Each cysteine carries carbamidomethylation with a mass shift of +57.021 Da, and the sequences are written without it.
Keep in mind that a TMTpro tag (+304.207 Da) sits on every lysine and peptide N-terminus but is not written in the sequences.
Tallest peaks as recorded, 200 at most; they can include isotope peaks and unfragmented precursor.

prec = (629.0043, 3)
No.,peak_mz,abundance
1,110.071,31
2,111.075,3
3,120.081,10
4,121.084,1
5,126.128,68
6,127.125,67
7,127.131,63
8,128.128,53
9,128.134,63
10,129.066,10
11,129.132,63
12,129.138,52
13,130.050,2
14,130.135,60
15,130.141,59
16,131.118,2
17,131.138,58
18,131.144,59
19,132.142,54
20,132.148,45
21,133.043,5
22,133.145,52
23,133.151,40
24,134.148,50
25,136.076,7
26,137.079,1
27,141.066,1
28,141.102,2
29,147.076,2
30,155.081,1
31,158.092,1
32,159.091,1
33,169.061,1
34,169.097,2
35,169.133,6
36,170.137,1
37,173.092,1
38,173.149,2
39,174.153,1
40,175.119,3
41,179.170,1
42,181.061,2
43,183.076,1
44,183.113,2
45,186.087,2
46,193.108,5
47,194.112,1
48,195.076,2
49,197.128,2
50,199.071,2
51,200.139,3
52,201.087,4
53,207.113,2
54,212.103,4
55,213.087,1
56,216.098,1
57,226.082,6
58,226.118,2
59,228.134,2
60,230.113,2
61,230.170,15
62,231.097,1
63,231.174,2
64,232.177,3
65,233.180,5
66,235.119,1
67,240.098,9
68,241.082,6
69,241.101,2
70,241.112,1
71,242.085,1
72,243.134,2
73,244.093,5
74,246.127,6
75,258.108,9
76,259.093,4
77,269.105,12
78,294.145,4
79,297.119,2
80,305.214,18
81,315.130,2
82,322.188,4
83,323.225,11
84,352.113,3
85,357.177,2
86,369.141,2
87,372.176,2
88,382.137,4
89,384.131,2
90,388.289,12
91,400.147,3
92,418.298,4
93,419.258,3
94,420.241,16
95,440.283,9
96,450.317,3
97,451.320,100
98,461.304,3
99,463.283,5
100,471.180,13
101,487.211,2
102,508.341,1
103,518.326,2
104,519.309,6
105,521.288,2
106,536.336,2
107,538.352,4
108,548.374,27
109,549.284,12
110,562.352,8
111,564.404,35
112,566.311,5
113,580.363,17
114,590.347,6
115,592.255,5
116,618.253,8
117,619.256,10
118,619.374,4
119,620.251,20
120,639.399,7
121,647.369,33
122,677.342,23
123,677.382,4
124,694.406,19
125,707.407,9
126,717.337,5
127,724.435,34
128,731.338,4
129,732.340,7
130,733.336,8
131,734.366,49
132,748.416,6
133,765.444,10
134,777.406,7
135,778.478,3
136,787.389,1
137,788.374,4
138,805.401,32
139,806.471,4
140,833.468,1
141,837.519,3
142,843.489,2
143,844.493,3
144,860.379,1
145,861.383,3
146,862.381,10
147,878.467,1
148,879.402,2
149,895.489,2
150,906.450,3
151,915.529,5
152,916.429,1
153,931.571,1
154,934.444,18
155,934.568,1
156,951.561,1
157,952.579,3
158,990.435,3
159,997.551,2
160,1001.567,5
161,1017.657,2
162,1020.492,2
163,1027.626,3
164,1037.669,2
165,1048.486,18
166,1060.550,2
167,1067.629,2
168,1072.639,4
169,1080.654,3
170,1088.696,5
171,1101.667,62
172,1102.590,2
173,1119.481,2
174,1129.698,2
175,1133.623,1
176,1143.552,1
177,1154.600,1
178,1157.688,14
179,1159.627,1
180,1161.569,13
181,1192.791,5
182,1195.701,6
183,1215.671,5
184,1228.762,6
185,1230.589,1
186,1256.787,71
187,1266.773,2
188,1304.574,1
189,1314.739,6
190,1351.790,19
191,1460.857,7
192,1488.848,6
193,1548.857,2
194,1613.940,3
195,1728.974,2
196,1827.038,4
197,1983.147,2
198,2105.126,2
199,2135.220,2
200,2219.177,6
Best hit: DEQGAENLCIK (99%)
Mods: only the fixed ones
Monoisotopic mass: 1883.9908 Da
Precursor mass error: +0.1 ppm
Share of listed intensity explained: 62%
Bonds covered: 10 of 10
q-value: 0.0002
Peak annotations:
reporter 126.128
reporter 127.125
reporter 127.131
reporter 128.128
reporter 128.134
reporter 129.132
reporter 129.138
reporter 130.135
reporter 130.141
reporter 131.138
reporter 131.144
reporter 132.142
reporter 132.148
imm C(cam) 133.043
reporter 133.145
reporter 133.151
reporter 134.148
GAE-H2O internal 240.098
GAE-H2O internal isotope 241.101
GAE internal 258.108
EQG-H2O internal 297.119
intact tag 305.214
EQG internal 315.130
ENL internal 357.177
b1+ 420.241
y1+ 451.320
a2+ 521.288
b2+ 549.284
y2+ 564.404
b3+ 677.342
y3-NH3+ 707.407
b4-NH3+ 717.337
y3+ 724.435
b4+ 734.366
a5+ 777.406
b5-H2O+ 787.389
b5-NH3+ 788.374
b5+ 805.401
y4+ 837.519
a6+ 906.450
b6-H2O+ 916.429
b6+ 934.444
y5+ 951.561
a7+ 1020.492
b7+ 1048.486
y7-H2O+ 1133.623
b8-H2O+ 1143.552
b8+ 1161.569
b9-NH3+ 1304.574

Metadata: The sample is from Rattus norvegicus. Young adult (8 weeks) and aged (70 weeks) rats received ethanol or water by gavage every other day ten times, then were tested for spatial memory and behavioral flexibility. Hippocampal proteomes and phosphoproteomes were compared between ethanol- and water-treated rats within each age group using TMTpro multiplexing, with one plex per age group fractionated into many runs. Experimental condition: material: hippocampus; time: young adult (8 weeks old at start); tmt mix: ethanol gavage and water gavage rats; fraction: 16. Digestion: trypsin. Run on Q Exactive HF.